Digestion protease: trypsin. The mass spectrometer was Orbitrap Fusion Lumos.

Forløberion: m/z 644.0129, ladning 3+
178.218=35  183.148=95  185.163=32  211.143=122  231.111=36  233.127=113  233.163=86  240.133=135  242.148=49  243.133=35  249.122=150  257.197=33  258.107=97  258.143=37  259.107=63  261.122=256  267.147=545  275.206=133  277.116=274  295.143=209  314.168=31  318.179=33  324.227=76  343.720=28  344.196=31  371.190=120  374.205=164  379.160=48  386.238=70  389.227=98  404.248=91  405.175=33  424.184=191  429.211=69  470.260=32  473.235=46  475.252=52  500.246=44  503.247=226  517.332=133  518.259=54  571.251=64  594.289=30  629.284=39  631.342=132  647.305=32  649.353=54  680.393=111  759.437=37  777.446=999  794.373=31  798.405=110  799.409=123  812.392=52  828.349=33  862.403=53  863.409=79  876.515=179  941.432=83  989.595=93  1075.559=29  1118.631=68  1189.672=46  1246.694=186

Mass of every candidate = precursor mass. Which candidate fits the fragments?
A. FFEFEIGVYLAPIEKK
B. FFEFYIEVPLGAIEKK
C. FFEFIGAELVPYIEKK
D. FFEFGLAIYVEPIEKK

C (FFEFIGAELVPYIEKK).

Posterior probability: 0.99
Peak annotations:
- 233.127: internal PY-CO
- 240.133: internal EK-H2O
- 242.148: internal IGA
- 243.133: internal EL
- 249.122: internal FE-CO
- 257.197: y2-H2O+
- 258.107: internal GAE
- 258.143: internal EK
- 259.107: internal FE-H2O
- 261.122: internal PY
- 267.147: a2+
- 275.206: y2+
- 277.116: internal FE
- 295.143: b2+
- 314.168: internal AEL
- 318.179: internal FIG
- 371.190: internal IGAE
- 374.205: internal PYI
- 386.238: y3-H2O+
- 389.227: y6++
- 404.248: y3+
- 424.184: b3+
- 503.247: internal PYIE
- 517.332: y4+
- 571.251: b4+
- 631.342: internal PYIEK
- 680.393: y5+
- 759.437: y6-H2O+
- 777.446: y6+
- 812.392: b7+
- 876.515: y7+
- 941.432: b8+
- 989.595: y8+
- 1118.631: y9+
- 1189.672: y10+
- 1246.694: y11+